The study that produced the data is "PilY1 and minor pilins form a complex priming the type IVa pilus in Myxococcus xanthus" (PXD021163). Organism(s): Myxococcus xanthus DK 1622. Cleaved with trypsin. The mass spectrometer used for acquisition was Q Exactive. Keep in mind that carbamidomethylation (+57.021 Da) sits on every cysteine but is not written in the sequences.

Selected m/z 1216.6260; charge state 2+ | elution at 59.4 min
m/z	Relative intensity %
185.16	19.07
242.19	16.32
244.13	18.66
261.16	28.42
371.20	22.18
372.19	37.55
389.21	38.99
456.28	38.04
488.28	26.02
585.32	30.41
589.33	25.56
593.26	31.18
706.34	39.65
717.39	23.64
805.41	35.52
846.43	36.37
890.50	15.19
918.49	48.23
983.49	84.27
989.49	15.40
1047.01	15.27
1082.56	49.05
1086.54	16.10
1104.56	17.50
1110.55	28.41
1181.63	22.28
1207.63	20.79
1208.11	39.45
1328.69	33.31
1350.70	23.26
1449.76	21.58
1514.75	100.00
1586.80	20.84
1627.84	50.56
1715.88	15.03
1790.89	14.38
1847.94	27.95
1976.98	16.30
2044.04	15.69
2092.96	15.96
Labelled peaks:
* 261.16 = y2
* 389.21 = y3
* 488.28 = y4
* 589.33 = y5
* 717.39 = y6
* 846.43 = y7
* 983.49 = y8
* 1082.56 = y9
* 1181.63 = y10
* 1328.69 = y11
* 1514.75 = y13
* 1627.84 = y14
* 1790.89 = y15
* 1847.94 = y16
* 1976.98 = y17
* 1110.55 = y19++
* 456.28 = b4
* 585.32 = b5
* 805.41 = b7
* 918.49 = b8
* 1104.56 = b10
* 1350.70 = b12
* 1449.76 = b13
* 1715.88 = b15
* 2044.04 = b18
* 1086.54 = b19++
* 244.13 = y2-NH3
* 371.20 = y3-H2O
* 372.19 = y3-NH3
* 185.16 = a2
* 890.50 = a8
* 1207.63 = prec-H2O++
* 1208.11 = prec-NH3++
* 242.19 = int LK
Likeliest peptide: VLKDEGYIGEFVVHEQTVQNK (99%)
Mods: none
Elemental formula: C109H170N28O35
Theoretical neutral mass: 2431.2383 Da
Precursor error: -0.4 ppm
Bond coverage: 16 of 20
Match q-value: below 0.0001
Source protein: Small ribosomal subunit protein uS8 (rpsH, Q1D761)
Position in protein: 39-59
Organism: Myxococcus xanthus
Precursor neutral mass: 2431.237 Da